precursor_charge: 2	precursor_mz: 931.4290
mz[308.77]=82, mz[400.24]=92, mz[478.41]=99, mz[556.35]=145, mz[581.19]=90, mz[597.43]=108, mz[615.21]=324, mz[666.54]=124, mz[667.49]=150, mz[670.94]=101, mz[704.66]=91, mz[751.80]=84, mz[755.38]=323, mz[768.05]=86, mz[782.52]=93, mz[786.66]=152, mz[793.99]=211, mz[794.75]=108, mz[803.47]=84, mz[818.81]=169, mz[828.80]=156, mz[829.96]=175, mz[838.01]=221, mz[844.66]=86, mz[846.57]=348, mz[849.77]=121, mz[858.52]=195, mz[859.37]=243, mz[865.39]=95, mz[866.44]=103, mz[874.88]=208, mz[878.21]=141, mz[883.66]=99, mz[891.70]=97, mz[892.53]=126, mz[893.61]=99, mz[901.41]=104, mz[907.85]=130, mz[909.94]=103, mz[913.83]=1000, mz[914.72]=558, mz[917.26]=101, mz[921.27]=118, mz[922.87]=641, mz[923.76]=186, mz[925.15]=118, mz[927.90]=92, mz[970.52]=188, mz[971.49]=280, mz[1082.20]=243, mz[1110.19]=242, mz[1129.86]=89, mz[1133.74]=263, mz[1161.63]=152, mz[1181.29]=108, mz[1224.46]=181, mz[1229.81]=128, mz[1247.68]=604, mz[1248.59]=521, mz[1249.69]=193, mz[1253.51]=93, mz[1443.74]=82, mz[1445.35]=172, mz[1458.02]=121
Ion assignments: y5 (556.35), y7 +AQ (755.38), y8 +Q (883.66), y9 +S (970.52), y10 +Y (1133.74), y12 +GG (1247.68), y16(2+) (846.57), y17(2+) +G (874.88), b6 (615.21), b9 +GGY (892.53), b14 (1443.74), y8-H2O (865.39), b6-H2O (597.43), p-H2O(2+) (922.87), y12 M+1 (1248.59)
Leading candidate: IGSQNDGGYSQAQHNGTK (99%)
PTMs: none | Formula: C75H116N26O30 | Mass error: +4.5 ppm | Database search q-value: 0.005 | Protein match: Purine-binding protein (CLNEO_05690, A0A136WJ53) | Order not shown by the fragments: S3-D6, A12-Q13, N15-K18

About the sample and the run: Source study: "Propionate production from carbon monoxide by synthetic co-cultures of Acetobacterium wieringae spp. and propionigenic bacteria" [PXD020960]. Organisms in this study: Acetobacterium wieringae and Anaerotignum neopropionicum DSM 3847. Recorded for this sample: strain: Acetobacterium wieringae strain JM + Anaerotignum neopropionicum DSM 3847; material: cell pellet; treatment: carbon monoxide with 20 mM acetate; medium: basal medium with 1 mM formate, 0.1 g/L yeast extract, 20 mM acetate, CO/N2/CO2 (50:30:20) headspace; time: day 15; extract: SDS lysate, in-gel trypsin digest; fraction: gel slice 3. Peptides were generated by digestion with trypsin. These are CID spectra acquired on LTQ Orbitrap. Fragment masses are of low resolution, good to about 0.5 m/z.